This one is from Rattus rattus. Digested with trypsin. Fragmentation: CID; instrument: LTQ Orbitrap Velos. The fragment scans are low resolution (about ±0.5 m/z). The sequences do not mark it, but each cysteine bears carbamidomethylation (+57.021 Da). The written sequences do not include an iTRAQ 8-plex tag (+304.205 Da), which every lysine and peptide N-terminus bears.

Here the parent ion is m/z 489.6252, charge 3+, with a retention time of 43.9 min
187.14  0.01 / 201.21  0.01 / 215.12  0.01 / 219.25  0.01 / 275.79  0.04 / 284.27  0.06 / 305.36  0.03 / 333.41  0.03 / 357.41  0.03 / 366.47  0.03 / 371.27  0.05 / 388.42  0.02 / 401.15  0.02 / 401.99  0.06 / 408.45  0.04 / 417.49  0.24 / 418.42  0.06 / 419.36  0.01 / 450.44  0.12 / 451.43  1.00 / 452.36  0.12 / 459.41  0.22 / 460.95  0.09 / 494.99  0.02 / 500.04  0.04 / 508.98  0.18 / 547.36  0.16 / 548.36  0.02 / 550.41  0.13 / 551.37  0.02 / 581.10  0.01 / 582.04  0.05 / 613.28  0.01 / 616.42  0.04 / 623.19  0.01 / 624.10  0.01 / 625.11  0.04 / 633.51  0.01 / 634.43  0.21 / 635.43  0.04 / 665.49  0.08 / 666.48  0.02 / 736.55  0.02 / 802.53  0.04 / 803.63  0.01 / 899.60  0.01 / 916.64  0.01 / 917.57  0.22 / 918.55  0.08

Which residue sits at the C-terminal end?
Lysine [K].

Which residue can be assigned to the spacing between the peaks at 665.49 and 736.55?
Spacing 71.06 -> alanine (A), residue mass 71.04.

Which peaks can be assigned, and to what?
451.43 y1 +K, 550.41 y2 +V, 275.79 y2 2+, 665.49 y3 +D, 333.41 y3 2+, 736.55 y4 +A, 417.49 y5 2+ +P, 460.95 y6 2+ +S, 547.36 b2 +LE, 634.43 b3 +S, 366.47 b4 2+ +P, 802.53 b5 +A, 401.99 b5 2+, 917.57 b6 +D, 459.41 b6 2+, 508.98 b7 2+ +V, 408.45 y5-H2O 2+, 616.42 b3-H2O, 357.41 b4-H2O 2+, 450.44 b6-H2O 2+, 500.04 b7-H2O 2+, 452.36 y1 M+1, 548.36 b2 M+1, 551.37 y2 M+1, 635.43 b3 M+1, 666.48 y3 M+1, 803.63 b5 M+1, 918.55 b6 M+1

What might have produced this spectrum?
LESPADVK
Confidence in the match: 0.99
Alternatives: nothing close

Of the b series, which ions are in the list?
b2, b3, b4, b5, b6 and b7.

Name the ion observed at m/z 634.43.
At m/z 634.43 the ion is b3, which denotes the first 3 residues (LES), charge 1+.